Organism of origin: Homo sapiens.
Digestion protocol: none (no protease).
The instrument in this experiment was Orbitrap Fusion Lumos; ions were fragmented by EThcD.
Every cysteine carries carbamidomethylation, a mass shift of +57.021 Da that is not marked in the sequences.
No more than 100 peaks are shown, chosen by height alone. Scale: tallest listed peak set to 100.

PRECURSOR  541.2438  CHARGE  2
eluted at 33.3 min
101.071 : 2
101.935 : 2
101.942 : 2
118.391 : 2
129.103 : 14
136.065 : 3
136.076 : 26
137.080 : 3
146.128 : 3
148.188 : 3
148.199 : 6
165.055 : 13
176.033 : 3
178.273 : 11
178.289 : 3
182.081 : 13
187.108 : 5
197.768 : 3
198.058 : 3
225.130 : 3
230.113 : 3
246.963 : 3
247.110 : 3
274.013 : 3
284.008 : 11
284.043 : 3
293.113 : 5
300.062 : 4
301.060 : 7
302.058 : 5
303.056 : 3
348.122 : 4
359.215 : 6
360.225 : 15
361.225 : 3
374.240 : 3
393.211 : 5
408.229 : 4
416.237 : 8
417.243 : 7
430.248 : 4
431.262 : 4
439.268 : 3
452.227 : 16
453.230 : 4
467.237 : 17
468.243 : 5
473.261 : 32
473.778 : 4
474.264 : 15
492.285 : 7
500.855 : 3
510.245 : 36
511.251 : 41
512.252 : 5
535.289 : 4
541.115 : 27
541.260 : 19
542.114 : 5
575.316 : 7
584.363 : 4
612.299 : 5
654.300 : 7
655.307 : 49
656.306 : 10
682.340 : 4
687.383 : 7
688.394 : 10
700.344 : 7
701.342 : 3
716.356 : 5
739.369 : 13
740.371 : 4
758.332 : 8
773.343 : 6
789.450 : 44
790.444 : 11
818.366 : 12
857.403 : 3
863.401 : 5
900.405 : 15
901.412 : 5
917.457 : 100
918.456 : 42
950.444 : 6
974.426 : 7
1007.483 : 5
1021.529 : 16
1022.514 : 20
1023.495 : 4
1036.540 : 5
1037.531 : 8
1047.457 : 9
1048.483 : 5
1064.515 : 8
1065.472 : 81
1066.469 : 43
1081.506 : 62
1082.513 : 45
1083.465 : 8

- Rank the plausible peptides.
  DSYKSGYVY - confident, 99%

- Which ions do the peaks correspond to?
  136.076 (Y immonium); 137.080 (Y immonium+i); 182.081 (y1); 348.122 (b3-H2O); 510.245 (c4-H); 511.251 (c4); 512.252 (c4+i); 654.300 (c6-H); 655.307 (c6); 656.306 (c6+i); 700.344 (z6); 701.342 (z6+i); 716.356 (y6); 818.366 (c7); 863.401 (z7); 900.405 (b8); 901.412 (b8+i); 950.444 (z8)

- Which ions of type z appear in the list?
  z6, z7 and z8.

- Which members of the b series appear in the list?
  b8.